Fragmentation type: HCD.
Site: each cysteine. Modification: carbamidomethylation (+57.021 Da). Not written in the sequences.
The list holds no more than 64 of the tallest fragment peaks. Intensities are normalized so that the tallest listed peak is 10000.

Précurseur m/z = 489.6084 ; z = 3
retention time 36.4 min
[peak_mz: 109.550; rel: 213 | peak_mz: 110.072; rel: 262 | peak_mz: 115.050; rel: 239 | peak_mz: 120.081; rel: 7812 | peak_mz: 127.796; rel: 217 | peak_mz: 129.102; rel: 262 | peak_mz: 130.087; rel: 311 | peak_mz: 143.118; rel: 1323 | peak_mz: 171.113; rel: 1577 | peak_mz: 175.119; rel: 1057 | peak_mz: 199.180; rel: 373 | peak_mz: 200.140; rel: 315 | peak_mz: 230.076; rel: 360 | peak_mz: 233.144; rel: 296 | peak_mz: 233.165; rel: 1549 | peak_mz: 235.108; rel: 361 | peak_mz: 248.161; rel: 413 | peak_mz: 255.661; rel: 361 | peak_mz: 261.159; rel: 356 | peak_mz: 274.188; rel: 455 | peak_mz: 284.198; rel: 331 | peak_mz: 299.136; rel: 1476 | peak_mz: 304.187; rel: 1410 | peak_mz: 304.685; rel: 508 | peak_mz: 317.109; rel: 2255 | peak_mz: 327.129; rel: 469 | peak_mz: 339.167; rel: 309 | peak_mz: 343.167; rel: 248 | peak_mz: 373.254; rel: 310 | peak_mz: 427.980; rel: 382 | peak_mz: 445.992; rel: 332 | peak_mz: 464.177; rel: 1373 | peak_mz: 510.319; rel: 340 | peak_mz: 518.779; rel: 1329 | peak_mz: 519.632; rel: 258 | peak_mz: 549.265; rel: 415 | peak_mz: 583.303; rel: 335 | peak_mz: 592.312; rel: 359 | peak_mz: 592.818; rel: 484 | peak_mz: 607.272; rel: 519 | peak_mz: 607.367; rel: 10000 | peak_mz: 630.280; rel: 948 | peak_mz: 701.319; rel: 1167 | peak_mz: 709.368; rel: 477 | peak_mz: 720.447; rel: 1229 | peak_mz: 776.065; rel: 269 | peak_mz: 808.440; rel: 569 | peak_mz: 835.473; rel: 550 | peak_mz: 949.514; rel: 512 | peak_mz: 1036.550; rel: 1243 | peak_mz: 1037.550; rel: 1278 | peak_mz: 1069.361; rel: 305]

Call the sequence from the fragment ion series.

The 3+ precursor ion, m/z 489.6084, has neutral mass 1465.803 Da.

y series, reading in from the C-terminus, initial value water plus a proton (19.018):
y1 175.119: +156.101 = R
y2 274.188: +99.069 = V
y3 373.254: +99.066 = V
y4 510.319: +137.065 = H
y5 607.367: +97.048 = P
y6 720.447: +113.080 = L/I
y7 835.473: +115.026 = D
y8 949.514: +114.041 = N
y9 1036.550: +87.036 = S
Remainder from the last y ion to MH+: 430.26 = an unresolved gap

b ions, from the N-terminus, starting at a proton (1.007):
b2 171.113: +170.106 = a mass that would fit A + V, or G + L/I
b3 284.198: +113.085 = L/I

Across the two ladders, b 284.198 to the complement of y 1036.550: 147.07 = F

From these steps alone: {170.106}LFSNDLPHVVR. L = Leu or Ile.

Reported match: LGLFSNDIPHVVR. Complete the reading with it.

Gap 170.106 -> LG (170.106)
The peptide's calculated mass is 1465.804 Da.

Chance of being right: 0.99
Labelled peaks: imm(H) 110.072; imm(F) 120.081; a2 143.118; b2 171.113; y1 175.119; internal ND 230.076; internal LF-CO 233.165; internal FS 235.108; y4^2 255.661; internal LF 261.159; y2 274.188; b3 284.198; y5^2 304.187; internal SND 317.109; y3 373.254; internal FSND 464.177; y4 510.319; y9^2 518.779; y10-H2O^2 583.303; y10^2 592.312; y10^2 iso1 592.818; y5 607.367; y6 720.447; y7 835.473; y8 949.514; y9 1036.550; y9 iso1 1037.550